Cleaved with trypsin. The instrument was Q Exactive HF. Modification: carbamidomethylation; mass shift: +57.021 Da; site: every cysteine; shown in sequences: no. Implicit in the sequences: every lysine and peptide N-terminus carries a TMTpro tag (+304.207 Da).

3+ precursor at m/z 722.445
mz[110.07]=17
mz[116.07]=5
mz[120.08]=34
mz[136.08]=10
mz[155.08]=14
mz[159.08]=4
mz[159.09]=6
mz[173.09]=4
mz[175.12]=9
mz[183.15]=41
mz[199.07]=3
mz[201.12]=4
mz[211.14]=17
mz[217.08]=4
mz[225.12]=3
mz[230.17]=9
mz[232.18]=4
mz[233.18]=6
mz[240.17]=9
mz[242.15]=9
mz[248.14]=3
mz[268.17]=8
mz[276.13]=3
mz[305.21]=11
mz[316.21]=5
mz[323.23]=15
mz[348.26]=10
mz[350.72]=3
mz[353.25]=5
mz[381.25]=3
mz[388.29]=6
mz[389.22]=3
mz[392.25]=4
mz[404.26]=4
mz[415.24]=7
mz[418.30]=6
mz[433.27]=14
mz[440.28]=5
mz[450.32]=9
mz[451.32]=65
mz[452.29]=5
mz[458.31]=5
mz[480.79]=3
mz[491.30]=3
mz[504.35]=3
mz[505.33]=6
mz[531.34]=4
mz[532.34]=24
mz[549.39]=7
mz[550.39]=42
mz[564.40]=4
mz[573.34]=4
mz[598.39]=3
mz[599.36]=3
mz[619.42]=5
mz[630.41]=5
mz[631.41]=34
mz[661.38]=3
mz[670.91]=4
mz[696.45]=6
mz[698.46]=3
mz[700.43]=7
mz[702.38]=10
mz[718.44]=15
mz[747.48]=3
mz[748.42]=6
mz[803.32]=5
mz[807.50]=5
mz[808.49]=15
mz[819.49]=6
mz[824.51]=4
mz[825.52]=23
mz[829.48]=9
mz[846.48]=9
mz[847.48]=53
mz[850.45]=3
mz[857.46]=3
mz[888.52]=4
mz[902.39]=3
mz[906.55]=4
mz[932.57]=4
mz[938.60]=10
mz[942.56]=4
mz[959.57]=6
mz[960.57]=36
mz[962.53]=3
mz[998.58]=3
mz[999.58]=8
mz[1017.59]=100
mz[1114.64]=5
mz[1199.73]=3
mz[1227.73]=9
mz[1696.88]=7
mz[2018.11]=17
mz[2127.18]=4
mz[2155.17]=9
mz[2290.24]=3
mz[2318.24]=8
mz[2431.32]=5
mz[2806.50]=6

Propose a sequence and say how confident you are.
* QVVSELGPIIQFVK | almost certain

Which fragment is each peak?
451.32 is y1, 550.39 is y2, 825.52 is y4, 938.60 is y5, 433.27 is b1, 532.34 is b2, 631.41 is b3, 718.44 is b4, 847.48 is b5, 960.57 is b6, 1017.59 is b7, 1114.64 is b8, 1227.73 is b9, 807.50 is y4-H2O, 808.49 is y4-NH3, 700.43 is b4-H2O, 829.48 is b5-H2O, 942.56 is b6-H2O, 999.58 is b7-H2O, 504.35 is a2, 819.49 is a5, 932.57 is a6, 1199.73 is a9, 155.08 is internal GP, 183.15 is internal PI-CO, 199.07 is internal SE-H2O, 211.14 is internal PI, 217.08 is internal SE, 242.15 is internal IQ, 248.14 is internal QF-CO, 268.17 is internal LGP, 276.13 is internal QF, 381.25 is internal LGPI, 389.22 is internal IQF, 452.29 is internal PIIQ, 599.36 is internal PIIQF, 120.08 is F immonium, 305.21 is tag ion